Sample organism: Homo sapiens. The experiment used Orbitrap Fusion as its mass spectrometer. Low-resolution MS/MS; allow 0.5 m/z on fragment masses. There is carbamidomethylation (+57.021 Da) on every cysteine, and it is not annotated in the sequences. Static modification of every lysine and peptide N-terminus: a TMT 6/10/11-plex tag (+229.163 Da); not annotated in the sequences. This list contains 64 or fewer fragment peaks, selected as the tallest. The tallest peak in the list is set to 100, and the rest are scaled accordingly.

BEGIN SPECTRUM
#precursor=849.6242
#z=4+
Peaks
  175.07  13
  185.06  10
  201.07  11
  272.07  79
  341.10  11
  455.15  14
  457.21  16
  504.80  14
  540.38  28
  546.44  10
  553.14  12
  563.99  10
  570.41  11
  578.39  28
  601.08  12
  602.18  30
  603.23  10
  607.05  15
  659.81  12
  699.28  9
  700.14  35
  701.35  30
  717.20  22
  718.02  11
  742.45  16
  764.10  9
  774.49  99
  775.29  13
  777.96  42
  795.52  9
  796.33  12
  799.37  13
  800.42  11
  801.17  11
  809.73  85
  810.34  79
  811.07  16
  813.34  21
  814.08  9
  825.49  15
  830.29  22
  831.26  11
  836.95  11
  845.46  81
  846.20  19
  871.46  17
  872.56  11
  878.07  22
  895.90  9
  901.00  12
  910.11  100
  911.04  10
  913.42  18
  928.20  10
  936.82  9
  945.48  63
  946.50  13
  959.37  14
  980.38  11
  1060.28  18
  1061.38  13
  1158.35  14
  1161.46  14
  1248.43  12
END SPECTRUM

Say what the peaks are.
175.07 -> y1+, 272.07 -> y2+, 553.14 -> y4+, 700.14 -> y5+, 799.37 -> y6+, 928.20 -> y7+, 1158.35 -> y9+, 457.21 -> b2+, 570.41 -> b3+, 699.28 -> b4+, 871.46 -> b6+, 504.80 -> b7++, 578.39 -> b8++, 659.81 -> b9++, 717.20 -> b10++, 774.49 -> b11++, 810.34 -> b12++, 910.11 -> b14++, 945.48 -> b15++, 341.10 -> y3-H3PO4+, 455.15 -> y4-H3PO4+, 602.18 -> y5-H3PO4+, 830.29 -> y7-H3PO4+, 959.37 -> y8-H3PO4+, 1248.43 -> y11-H3PO4+, 901.00 -> b14-H2O++, 825.49 -> precursor-H3PO4++++, 603.23 -> y5-H3PO4+ 13C, 831.26 -> y7-H3PO4+ 13C, 872.56 -> b6+ 13C

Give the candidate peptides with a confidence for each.
NIIEATHM[Oxidation]YDNAAEACSTTEEVFNS[Phospho]PR
P(correct): 99%
Alternatives: n/a

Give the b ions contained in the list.
b2, b3, b4, b6, b7, b8, b9, b10, b11, b12, b14 and b15.